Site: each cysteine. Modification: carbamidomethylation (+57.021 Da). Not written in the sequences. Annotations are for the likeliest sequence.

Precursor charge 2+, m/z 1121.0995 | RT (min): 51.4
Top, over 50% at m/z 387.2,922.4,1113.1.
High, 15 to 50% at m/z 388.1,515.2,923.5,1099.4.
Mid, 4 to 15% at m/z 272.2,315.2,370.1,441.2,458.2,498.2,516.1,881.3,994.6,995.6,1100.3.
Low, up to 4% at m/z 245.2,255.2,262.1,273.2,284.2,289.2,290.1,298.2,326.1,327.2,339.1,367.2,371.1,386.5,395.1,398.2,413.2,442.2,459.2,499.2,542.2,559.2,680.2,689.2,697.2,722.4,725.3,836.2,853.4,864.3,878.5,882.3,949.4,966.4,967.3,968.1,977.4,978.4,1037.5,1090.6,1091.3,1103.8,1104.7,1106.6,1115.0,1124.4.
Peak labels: {"b3": 387.2, "y8": 922.4, "b3 13C": 388.1, "b4": 515.2, "b2": 272.2, "y4-NH3": 441.2, "b9": 994.6, "y4": 458.2, "b3-NH3": 370.1, "b4-NH3": 498.2, "b8": 881.3, "b4 13C": 516.1, "y4-NH3 13C": 442.2, "b8-NH3": 864.3, "a9": 966.4, "y5": 559.2, "y6": 722.4, "b6": 725.3, "y2": 262.1, "a8": 853.4, "b2-NH3": 255.2, "y4 13C": 459.2, "y5-NH3": 542.2, "b9-NH3": 977.4, "b4-NH3 13C": 499.2, "b8 13C": 882.3, "b3-NH3 13C": 371.1, "y9": 1037.5, "b9-NH3 13C": 978.4}
Call: RDDQPIGVIPIDSIYTPVSR, probability 0.99
PTMs: none
Elemental formula: C99H161N27O32
Bond coverage: 12 of 19
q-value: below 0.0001
From protein: DNA-directed RNA polymerase subunit alpha (rpoA, P20429)
Location: 156-175

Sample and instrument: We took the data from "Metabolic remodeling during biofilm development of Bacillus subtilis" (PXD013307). Taxon: Bacillus subtilis subsp. subtilis NCIB 3610 = ATCC 6051 = DSM 10. The sample: strain: NCIB 3610; material: pellicle biofilm cells; time: 32 h. Digest: trypsin. Precursor fragmentation: HCD. Fragment masses are of low resolution, good to about 0.5 m/z.